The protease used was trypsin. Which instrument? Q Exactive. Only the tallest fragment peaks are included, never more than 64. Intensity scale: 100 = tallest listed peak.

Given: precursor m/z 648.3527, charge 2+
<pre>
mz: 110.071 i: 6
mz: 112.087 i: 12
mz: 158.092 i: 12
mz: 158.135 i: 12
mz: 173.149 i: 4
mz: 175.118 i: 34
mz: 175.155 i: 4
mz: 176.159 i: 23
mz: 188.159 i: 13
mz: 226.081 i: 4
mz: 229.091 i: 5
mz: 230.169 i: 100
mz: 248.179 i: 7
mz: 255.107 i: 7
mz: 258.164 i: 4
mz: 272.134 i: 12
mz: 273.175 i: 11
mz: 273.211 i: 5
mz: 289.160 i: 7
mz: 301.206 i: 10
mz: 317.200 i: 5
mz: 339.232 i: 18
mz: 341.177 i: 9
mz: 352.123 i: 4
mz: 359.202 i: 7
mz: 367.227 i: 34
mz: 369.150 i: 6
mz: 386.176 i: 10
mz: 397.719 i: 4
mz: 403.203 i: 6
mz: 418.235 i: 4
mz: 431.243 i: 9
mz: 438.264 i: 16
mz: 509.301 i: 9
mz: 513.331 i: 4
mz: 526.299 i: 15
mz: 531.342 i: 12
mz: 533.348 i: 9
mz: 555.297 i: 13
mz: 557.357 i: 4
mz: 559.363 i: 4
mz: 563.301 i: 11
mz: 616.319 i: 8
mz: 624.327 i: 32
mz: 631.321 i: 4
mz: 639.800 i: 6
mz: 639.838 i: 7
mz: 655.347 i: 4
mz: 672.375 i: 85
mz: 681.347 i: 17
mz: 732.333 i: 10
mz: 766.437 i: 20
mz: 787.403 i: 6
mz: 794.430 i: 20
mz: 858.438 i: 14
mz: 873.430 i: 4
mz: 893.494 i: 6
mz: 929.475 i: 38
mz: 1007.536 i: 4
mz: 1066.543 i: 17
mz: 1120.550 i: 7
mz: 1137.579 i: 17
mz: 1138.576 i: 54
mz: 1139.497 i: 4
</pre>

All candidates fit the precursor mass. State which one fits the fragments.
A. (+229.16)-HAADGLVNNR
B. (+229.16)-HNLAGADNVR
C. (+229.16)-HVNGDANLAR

Answer A: (+229.16)-HAADGLVNNR.

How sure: 99%
Peak identities: imm(H) 110.07, imm(R-17) 112.09, y1-17 158.09, y1 175.12, internal NN 229.09, cleaved tag 230.17, y2-17 272.13, y2 289.16, a1 339.23, b5^2 341.18, b1 367.23, y3-17 386.18, b6^2 397.72, y3 403.20, b2 438.26, b3 509.30, b4 624.33, prec-17^2 639.84, y6-17 655.35, y6 672.38, b5 681.35, a6 766.44, y7 787.40, b6 794.43, y8 858.44, b7 893.49, y9 929.48, b8 1007.54